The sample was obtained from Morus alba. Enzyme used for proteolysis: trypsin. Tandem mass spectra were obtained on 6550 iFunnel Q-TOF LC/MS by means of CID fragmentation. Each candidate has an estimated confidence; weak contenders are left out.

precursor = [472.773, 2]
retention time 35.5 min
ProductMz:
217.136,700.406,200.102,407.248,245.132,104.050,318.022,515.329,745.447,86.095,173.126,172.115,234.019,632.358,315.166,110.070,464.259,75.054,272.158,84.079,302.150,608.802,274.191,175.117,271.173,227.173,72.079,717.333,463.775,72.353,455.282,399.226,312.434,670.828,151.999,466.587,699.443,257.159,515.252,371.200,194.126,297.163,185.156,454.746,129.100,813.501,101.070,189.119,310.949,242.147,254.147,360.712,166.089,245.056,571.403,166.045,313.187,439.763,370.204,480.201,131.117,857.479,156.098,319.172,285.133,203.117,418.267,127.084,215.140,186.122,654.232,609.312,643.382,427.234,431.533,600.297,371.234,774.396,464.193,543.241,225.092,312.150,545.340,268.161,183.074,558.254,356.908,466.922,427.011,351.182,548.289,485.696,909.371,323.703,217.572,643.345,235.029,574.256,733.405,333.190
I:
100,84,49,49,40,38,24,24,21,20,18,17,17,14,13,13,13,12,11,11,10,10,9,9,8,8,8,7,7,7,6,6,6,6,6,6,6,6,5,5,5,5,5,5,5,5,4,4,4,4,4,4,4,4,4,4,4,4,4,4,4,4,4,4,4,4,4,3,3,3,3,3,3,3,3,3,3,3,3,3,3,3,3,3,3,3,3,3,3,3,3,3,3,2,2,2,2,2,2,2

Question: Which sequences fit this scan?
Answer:
#1 MIGQQIVR | 95%

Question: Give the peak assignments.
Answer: y(1) 175.117 | y(2) 274.191 | y(4) 515.329 | y(5) 643.382 | y(6) 700.406 | y(7) 813.501 | y(7)^2+ 407.248 | b(2) 245.132 | b(3) 302.150 | y(2)-NH3 257.159 | a(2) 217.136 | parent-NH3^2+ 464.259 | internal QI 242.147 | internal QQI 370.204 | Imm-V 72.079 | Imm-L/I 86.095 | Imm-Q 101.070 | Imm-M 104.050

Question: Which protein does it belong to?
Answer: Polyadenylate-binding protein RBP47B (L484_017881, W9SPF1, Morus notabilis), residues 307 to 314.